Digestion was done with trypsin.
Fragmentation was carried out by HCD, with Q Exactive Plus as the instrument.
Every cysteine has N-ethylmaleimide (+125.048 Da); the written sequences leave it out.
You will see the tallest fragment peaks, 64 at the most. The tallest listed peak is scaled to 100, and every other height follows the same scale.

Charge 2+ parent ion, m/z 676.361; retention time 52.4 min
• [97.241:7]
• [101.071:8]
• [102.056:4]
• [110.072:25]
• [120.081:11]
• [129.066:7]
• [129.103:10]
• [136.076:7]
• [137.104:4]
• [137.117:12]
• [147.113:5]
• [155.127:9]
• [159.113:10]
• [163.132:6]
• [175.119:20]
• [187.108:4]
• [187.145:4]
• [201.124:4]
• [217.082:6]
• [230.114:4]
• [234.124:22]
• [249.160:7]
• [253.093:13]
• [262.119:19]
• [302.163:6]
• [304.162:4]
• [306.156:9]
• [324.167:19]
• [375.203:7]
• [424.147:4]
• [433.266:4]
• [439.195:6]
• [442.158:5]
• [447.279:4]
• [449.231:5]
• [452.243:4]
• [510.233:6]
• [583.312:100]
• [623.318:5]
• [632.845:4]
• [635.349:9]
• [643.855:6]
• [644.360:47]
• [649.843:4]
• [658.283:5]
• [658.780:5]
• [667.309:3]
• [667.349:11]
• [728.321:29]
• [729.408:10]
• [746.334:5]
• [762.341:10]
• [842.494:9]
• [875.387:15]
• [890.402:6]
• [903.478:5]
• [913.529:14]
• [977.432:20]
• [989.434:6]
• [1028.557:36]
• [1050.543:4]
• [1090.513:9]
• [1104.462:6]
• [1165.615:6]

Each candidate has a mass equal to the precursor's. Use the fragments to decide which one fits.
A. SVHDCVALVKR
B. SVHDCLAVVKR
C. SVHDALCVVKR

C = SVHDALCVVKR. Matched b and y fragment ions: 9 for A, 9 for B and 13 for C.

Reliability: 0.99
Explained peaks: imm H (110.072), a2 (159.113), y1 (175.119), b2 (187.108), int. HD (253.093), b3-H2O (306.156), b3 (324.167), b4 (439.195), b5 (510.233), y9++ (583.312), b6 (623.318), y10++ (632.845), y5 (729.408), y6 (842.494), y7 (913.529), y8 (1028.557), y9 (1165.615)